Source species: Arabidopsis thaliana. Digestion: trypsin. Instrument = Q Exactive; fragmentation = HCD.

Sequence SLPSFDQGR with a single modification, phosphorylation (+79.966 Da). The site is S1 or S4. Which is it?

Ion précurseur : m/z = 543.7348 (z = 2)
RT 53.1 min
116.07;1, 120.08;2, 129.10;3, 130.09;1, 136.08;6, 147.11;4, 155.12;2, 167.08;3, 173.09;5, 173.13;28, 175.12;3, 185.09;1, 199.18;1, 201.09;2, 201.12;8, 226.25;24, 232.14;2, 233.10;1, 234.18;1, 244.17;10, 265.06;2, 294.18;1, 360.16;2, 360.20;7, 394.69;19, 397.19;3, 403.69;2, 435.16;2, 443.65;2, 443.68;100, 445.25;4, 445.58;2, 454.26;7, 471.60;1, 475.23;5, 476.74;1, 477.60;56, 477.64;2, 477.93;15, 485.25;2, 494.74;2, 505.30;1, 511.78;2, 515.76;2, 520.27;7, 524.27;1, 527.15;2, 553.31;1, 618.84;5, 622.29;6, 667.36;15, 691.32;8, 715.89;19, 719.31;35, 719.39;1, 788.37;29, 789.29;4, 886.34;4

Checked against b(2) at 201.12, y(7)++ at 443.68 and y(6) at 789.29: S4 fits, no fit for S1. Site assignment: S4 (SLPS(ph)FDQGR).

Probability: 0.99
Ions assigned:
y(7)++: 443.68
y(7)-H3PO4: 788.37
a(2): 173.13
y(7)-H3PO4++: 394.69
y(6)-H3PO4: 691.32
b(2): 201.12
y(3): 360.20
y(5): 622.29
y(4): 475.23
y(6): 789.29
y(7): 886.34
y(1): 175.12
Imm-F: 120.08
int. PS(ph)FD: 527.15
y(2): 232.14
int. PS(ph): 265.06
y(7)-NH3++: 435.16